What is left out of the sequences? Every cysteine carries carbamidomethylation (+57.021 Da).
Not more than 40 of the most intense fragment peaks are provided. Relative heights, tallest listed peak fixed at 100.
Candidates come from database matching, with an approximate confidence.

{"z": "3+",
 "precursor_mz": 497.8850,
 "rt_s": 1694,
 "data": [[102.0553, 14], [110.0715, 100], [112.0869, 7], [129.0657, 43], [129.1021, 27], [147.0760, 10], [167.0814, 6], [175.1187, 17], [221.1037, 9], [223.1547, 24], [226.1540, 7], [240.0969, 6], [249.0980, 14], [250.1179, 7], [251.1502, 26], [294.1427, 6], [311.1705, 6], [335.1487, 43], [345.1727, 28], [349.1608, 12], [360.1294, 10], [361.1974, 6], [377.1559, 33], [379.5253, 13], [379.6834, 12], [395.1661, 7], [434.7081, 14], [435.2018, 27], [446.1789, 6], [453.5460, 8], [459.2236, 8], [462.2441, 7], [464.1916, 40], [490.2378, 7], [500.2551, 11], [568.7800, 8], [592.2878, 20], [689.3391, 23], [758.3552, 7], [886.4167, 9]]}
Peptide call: EQHLQS[Phospho]PKECR
Confidence: 0.99
Mods: phosphorylation on S6; Monoisotopic mass: 1490.6337 Da; Explained intensity: 66%; Bonds covered: 6 of 10; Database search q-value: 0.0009; Source protein: Semaphorin-4A (SEMA4A, Q9H3S1); Organism: Homo sapiens; Precursor neutral mass: 1490.633 Da; Stretches of unproven order: E1-H3, L4-S6
Identified fragments: 175.1187: y1 | 335.1487: y2 | 464.1916: y3 | 592.2878: y4 | 689.3391: y5 | 345.1727: y5^2 | 395.1661: b3 | 446.1789: y3-18 | 758.3552: y6-98 | 379.6834: y6-98^2 | 886.4167: y7-98 | 500.2551: y8-98^2 | 568.7800: y9-98^2 | 240.0969: b2-18 | 377.1559: b3-18 | 490.2378: b4-18 | 102.0553: a1 | 223.1547: int HL-28 | 226.1540: int PK | 251.1502: int HL | 110.0715: imm. H | 112.0869: imm. R-17

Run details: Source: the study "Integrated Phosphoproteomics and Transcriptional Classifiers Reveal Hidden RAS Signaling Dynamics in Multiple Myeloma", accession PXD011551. Origin (species): Homo sapiens. Experimental condition: health: multiple myeloma; strain: MM.1S; extract: phosphopeptide enrichment (Fe3+-IMAC). Digestion enzyme: trypsin. MS2 spectra: HCD, acquired on Q Exactive Plus.